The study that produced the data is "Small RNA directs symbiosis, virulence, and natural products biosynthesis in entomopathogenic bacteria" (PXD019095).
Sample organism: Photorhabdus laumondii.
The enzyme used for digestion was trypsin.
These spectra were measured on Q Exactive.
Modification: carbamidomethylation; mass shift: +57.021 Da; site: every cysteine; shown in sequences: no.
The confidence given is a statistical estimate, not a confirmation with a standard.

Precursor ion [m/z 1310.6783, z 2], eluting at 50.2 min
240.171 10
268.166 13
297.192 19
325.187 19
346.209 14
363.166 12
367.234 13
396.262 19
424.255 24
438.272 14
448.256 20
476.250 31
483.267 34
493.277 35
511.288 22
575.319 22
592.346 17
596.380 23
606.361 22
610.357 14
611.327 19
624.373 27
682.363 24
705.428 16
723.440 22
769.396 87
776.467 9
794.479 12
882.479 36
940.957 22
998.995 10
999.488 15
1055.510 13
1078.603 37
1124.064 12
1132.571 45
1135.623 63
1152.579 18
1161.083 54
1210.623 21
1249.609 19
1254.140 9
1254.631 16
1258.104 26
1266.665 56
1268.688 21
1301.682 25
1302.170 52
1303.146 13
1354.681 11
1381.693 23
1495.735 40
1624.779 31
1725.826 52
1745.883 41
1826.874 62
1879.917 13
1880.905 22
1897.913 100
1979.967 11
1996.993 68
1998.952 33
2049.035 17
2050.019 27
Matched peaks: {"y3": 346.209, "y4": 483.267, "y5": 611.327, "y6": 682.363, "y7": 769.396, "y8": 882.479, "y10": 1078.603, "y11": 1135.623, "y12": 1266.665, "y13": 1381.693, "y14": 1495.735, "y15": 1624.779, "y16": 1725.826, "y17": 1826.874, "y18": 1897.913, "y19": 1996.993, "y19 2+": 998.995, "y22 2+": 1132.571, "y23 2+": 1161.083, "y24 2+": 1210.623, "y25 2+": 1254.140, "b6": 511.288, "b7": 624.373, "b8": 723.440, "b9": 794.479, "b14": 1354.681, "y19-NH3": 1979.967, "y22-NH3 2+": 1124.064, "y23-NH3 2+": 1152.579, "b6-H2O": 493.277, "b7-H2O": 606.361, "b8-H2O": 705.428, "b9-H2O": 776.467, "a7": 596.380, "prec-H2O 2+": 1301.682, "prec-NH3 2+": 1302.170, "int(PGI)": 268.166, "int(GPGI)": 325.187, "int(PGIV)": 367.234, "int(PGIVA)": 438.272, "y19 2+ iso1": 999.488, "y25 2+ iso1": 1254.631}
Top candidate: ISVGPGIVATTENDMGPVISAQHQAK [0.99]
Chemical formula: C112H186N32O38S; Mass error: +3.6 ppm; Matched intensity: 74%; Backbone bonds with an ion: 21 of 25; Protein: methylmalonate-semialdehyde dehydrogenase (CoA acylating) (mmsA, A0A6L9JF16); Residues: 309-334; Protein's organism: Photorhabdus laumondii; Neutral mass: 2619.342 Da; Order not shown by the fragments: P5-G6, P17-V18, Q24-K26